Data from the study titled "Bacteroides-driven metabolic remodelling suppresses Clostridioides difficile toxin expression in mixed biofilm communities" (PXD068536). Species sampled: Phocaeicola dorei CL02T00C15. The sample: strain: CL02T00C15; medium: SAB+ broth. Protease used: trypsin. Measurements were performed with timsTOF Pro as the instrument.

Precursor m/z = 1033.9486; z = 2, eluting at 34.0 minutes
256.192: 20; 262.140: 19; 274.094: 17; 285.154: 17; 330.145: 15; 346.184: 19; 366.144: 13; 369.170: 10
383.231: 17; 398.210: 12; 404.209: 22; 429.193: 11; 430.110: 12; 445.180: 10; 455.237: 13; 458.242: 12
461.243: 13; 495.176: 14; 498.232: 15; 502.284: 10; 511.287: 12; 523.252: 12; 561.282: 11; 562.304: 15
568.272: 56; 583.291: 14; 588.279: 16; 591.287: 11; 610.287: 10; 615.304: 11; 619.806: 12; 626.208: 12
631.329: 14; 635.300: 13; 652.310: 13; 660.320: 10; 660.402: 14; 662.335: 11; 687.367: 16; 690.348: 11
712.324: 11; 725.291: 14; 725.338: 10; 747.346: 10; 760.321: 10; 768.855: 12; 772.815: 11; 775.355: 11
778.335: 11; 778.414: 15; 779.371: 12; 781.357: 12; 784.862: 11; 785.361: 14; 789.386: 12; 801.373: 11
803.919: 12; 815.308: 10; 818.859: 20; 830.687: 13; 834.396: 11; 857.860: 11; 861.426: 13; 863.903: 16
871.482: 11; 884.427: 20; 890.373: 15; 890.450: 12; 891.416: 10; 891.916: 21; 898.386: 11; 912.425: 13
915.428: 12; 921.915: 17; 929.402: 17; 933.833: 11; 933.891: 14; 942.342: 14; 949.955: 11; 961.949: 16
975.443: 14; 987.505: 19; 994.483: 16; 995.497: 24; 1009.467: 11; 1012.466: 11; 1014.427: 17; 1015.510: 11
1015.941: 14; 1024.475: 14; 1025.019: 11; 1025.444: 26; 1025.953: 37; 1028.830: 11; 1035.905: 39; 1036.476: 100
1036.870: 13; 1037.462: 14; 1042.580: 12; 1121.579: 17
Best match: ISSLTEEDNDESWNTGNR
Confidence: probable, 90%
PTMs: none
Precursor error: +0.1 ppm
Precursor neutral mass: 2065.883 Da
Interpreted peaks: y3 at 346.184 | y5 at 561.282 | y6 at 747.346 | y7 at 834.396 | y15(2+) at 890.373 | y16(2+) at 933.891 | b5 at 502.284 | b6 at 631.329 | b4-H2O at 383.231 | p-NH3(2+) at 1025.444 | p-NH3(2+) isotope at 1025.953